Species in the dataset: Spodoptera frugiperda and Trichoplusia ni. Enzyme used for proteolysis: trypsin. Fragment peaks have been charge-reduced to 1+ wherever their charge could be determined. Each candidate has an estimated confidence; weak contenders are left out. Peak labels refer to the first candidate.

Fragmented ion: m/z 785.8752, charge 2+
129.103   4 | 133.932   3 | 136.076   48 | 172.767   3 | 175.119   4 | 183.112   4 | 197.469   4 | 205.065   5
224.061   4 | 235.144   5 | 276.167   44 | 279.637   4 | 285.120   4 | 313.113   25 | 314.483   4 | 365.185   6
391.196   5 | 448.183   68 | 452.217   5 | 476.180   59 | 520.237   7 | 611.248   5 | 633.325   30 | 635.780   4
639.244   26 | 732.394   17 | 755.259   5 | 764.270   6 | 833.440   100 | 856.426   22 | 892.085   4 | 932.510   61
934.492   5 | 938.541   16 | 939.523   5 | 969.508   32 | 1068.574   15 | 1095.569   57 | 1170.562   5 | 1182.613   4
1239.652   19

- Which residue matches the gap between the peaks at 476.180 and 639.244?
  That is a gap of 163.064, so it matches tyrosine (Y) (residue mass 163.063).

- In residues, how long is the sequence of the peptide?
  14 amino acid residues.

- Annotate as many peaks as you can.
  833.44 y7; 448.18 a5; 932.51 y8; 476.18 b5; 1095.57 y9; 136.08 imm Y; 276.17 y2; 633.33 y5; 639.24 b6; 313.11 b4; 732.39 y6; 520.24 y4; 391.20 y3; 611.25 a6; 285.12 a4; 175.12 y1

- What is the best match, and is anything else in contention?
  [Gln->pyro-Glu]-QSGGYYVTVIEDTR - secure

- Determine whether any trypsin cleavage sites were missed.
  None.